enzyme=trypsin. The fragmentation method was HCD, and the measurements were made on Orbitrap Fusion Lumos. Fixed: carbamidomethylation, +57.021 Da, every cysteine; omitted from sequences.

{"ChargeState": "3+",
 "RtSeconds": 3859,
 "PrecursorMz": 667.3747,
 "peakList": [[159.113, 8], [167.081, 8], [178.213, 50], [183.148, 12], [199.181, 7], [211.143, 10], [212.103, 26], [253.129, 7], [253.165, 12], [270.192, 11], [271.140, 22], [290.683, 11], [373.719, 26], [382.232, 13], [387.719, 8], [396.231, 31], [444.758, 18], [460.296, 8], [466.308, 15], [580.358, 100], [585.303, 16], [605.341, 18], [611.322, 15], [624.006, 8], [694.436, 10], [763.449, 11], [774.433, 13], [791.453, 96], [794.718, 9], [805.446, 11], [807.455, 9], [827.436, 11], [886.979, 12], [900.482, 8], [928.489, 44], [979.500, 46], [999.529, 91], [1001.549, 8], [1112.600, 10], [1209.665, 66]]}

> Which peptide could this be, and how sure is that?
LRPVNPNPLATK[+114.0429]GSFFK
Match confidence: 0.99

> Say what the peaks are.
internal-PL-CO: 183.148
internal-PL: 211.143
internal-NP: 212.103
b2-NH3: 253.165
b2: 270.192
b5++: 290.683
b7-NH3++: 387.719
b7++: 396.231
b8++: 444.758
b4: 466.308
b5: 580.358
y5: 585.303
y10++: 605.341
b7-NH3: 774.433
b7: 791.453
y6: 827.436
y7: 928.489
y8: 999.529
y9: 1112.600
y10: 1209.665

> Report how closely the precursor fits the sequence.
The deviation from the calculated m/z of 667.3741 is +1.0 ppm.

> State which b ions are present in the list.
b2, b4, b5, b7 and b8.